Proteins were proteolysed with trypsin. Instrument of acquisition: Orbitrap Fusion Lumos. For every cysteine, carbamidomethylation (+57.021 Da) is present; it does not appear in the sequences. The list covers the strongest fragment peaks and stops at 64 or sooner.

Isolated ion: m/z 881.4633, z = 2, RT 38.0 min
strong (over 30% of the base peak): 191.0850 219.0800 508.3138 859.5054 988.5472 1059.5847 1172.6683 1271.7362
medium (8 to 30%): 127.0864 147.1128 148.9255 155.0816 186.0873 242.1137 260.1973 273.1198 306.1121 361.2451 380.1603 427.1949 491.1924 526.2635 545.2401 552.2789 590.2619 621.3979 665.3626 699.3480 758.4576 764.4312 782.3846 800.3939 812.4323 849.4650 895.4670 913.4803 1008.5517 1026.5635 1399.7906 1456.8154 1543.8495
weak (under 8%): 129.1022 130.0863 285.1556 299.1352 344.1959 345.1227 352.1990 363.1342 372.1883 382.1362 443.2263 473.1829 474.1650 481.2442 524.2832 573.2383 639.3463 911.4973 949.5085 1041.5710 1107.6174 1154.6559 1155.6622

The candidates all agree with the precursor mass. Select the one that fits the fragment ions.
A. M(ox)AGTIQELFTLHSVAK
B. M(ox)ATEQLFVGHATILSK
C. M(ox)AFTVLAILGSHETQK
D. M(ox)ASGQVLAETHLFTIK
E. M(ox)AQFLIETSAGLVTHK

Answer: D
b and y ions that find a matching peak: 3 for A, 3 for B, 3 for C, 19 for D and 3 for E.

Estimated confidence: 0.99
Fragment matches: 1172.6683 (y10), 219.0800 (b2), 1059.5847 (y9), 1271.7362 (y11), 191.0850 (a2), 508.3138 (y4), 988.5472 (y8), 859.5054 (y7), 491.1924 (b5), 1456.8154 (y13), 306.1121 (b3), 1543.8495 (y14), 758.4576 (y6), 621.3979 (y5), 273.1198 (internal-SGQ), 526.2635 (b6-CH4SO), 590.2619 (b6), 361.2451 (y3), 147.1128 (y1), 155.0816 (b2-CH4SO), 260.1973 (y2), 427.1949 (b5-CH4SO), 849.4650 (p-CH4SO²⁺), 1399.7906 (y12), 186.0873 (internal-GQ), 242.1137 (b3-CH4SO), 372.1883 (internal-SGQV), 1155.6622 (y10-H2O isotope), 1154.6559 (y10-H2O), 345.1227 (b4-H2O), 573.2383 (b6-NH3), 639.3463 (b7-CH4SO), 1041.5710 (y9-H2O), 130.0863 (y1-NH3), 129.1022 (y1-H2O), 285.1556 (internal-GQV), 481.2442 (internal-ETHL), 473.1829 (b5-H2O), 363.1342 (b4), 352.1990 (internal-THL), 299.1352 (b4-CH4SO), 474.1650 (b5-NH3)